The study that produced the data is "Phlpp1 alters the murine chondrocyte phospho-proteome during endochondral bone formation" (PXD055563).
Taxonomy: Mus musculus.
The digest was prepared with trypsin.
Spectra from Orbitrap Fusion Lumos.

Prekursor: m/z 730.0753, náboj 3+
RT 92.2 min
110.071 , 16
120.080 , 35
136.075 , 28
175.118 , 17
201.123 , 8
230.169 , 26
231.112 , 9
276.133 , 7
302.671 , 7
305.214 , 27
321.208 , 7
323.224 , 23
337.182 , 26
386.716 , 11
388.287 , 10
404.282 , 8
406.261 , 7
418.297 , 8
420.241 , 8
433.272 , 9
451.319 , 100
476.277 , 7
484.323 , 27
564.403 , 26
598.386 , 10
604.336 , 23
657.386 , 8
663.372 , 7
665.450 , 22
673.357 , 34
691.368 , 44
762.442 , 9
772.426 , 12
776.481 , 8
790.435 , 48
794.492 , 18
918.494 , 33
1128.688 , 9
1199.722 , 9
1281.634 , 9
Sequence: [TMTpro]-GGGQSVQFTDIETLK[TMTpro]
Posterior probability: 99%
Monoisotopic mass: 2187.2032 Da | Precursor mass error: +0.4 ppm | Source protein: Kinesin-like protein KIF23 (Kif23, E9Q5G3) | Location: 878-892 | Precursor neutral mass: 2187.204 Da | Order not shown by the fragments: G1-G3, F8-D10
Annotation:
ion	m/z
Imm-F	120.080
QF internal	276.133
whole tag	305.214
y1	451.319
b3	476.277
y2	564.403
b4	604.336
a5	663.372
y3	665.450
b5-H2O	673.357
b5	691.368
a6	762.442
b6-H2O	772.426
y4-H2O	776.481
b6	790.435
y4	794.492
b7	918.494
b10	1281.634